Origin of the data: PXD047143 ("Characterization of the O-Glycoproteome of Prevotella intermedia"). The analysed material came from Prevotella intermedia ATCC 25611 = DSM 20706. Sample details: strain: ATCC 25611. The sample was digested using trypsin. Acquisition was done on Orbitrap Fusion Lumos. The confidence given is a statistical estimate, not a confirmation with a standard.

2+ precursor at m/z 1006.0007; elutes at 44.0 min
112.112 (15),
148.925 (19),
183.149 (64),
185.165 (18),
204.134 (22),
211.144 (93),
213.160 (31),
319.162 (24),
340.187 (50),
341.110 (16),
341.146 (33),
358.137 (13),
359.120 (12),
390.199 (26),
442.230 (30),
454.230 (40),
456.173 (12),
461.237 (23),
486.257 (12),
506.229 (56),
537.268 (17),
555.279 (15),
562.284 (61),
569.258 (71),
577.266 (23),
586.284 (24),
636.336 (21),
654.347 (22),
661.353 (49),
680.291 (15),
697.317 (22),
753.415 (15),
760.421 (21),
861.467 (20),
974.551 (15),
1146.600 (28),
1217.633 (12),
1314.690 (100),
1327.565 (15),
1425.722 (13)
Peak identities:
* 1314.690 = y14
* 211.144 = b2
* 569.258 = b5
* 183.149 = a2
* 562.284 = y6
* 340.187 = b3
* 661.353 = y7
* 454.230 = b4
* 341.146 = int(DQP)
* 1146.600 = y12
* 390.199 = y4
* 319.162 = y3
* 461.237 = y5
* 204.134 = y2
* 697.317 = b6
* 760.421 = y8
* 861.467 = y9
* 341.110 = int(END-H2O)
* 555.279 = int(PAGDLT)
* 680.291 = b6-NH3
* 974.551 = y10
* 112.112 = a1
* 358.137 = int(NDQ)
* 1425.722 = y15-NH3
* 359.120 = int(END)
* 1217.633 = y13
Peptide: [Delta:H(2)C(2)]-LAENDQPAGDLTVVTAADGK (0.90)
Modifications: an acetaldehyde adduct on the N-terminus | Calculated monoisotopic mass: 2009.9906 Da | Precursor mass error: -1.8 ppm | Taxon: Prevotella intermedia | Observed mass: 2009.987 Da